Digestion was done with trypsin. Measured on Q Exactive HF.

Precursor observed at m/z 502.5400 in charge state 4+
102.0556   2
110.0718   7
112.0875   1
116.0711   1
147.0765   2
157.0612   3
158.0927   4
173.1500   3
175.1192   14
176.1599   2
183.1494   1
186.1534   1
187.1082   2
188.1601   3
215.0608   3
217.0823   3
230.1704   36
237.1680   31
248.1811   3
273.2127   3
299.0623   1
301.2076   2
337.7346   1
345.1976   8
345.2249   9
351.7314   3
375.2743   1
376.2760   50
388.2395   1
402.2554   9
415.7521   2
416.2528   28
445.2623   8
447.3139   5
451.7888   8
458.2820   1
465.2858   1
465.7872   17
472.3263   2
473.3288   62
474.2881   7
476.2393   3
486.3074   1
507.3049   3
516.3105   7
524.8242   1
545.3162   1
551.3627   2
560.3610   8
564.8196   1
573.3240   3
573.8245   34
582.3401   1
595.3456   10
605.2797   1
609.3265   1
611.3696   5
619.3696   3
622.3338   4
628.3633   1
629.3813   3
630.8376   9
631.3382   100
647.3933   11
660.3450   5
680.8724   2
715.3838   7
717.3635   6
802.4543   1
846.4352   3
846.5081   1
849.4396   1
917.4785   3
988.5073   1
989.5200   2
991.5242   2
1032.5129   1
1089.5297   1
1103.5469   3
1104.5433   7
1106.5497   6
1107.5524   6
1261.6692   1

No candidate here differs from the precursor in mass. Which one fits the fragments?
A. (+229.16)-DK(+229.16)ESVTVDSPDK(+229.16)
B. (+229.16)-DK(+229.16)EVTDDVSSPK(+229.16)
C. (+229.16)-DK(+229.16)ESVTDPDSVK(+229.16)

B
Matched b and y ion counts: 4 for A, 14 for B and 4 for C.

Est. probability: 0.99
Explained peaks: 631.3382: b7^2+, 473.3288: y2, 376.2760: y1, 230.1704: intact tag, 573.8245: b6^2+, 237.1680: y2^2+, 416.2528: b3^2+, 465.7872: b4^2+, 647.3933: y4, 345.1976: b1, 560.3610: y3, 715.3838: b9-H2O^2+, 516.3105: b5^2+, 622.3338: b7-H2O^2+, 507.3049: b5-H2O^2+, 217.0823: internal TD, 351.7314: b2^2+, 629.3813: y4-H2O, 187.1082: internal VS, 102.0556: immonium E, 680.8724: b8^2+, 564.8196: b6-H2O^2+, 1261.6692: b7